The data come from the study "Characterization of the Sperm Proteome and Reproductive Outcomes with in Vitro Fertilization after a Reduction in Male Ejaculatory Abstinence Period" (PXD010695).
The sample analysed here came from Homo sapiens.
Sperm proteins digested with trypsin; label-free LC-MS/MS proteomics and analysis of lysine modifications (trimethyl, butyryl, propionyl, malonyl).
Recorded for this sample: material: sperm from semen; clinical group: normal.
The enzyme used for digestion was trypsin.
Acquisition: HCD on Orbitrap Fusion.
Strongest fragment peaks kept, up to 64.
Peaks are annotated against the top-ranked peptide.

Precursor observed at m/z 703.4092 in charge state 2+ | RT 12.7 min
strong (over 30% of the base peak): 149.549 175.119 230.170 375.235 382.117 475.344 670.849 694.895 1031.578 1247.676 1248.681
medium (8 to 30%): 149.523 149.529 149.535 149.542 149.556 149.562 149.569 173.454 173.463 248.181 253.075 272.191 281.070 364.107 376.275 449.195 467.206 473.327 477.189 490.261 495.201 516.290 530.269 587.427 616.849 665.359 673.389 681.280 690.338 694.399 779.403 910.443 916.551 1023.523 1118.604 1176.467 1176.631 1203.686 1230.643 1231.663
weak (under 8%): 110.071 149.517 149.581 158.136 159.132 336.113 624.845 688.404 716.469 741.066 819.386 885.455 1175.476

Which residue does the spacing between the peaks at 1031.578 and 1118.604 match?
The residue matching the gap of 87.026 is serine (S), residue mass 87.032.

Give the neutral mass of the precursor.
From (m/z − 1.00728) × 2 we get 1404.804 Da.

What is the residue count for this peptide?
The peptide is 8 residues long.

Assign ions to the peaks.
175.119 y1 +R, 375.235 y3 +SL, 490.261 y4 +D, 690.338 y6 +AE, 819.386 y7 +E, 587.427 b1 +(tmt)-K(tmt), 716.469 b2 +E, 916.551 b4 +AE, 1031.578 b5 +D, 516.290 b5++, 1118.604 b6 +S, 694.399 parent-H2O++, 694.895 parent-NH3++, 230.170 cleaved tag

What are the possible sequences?
(tmt)-K(tmt)EAEDSLR
Chance of being right: 99%

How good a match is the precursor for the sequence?
The computed m/z is 703.4062; the error is therefore +4.3 ppm.

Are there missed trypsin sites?
1 missed: after K1.

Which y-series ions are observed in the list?
y1, y3, y4, y6 and y7.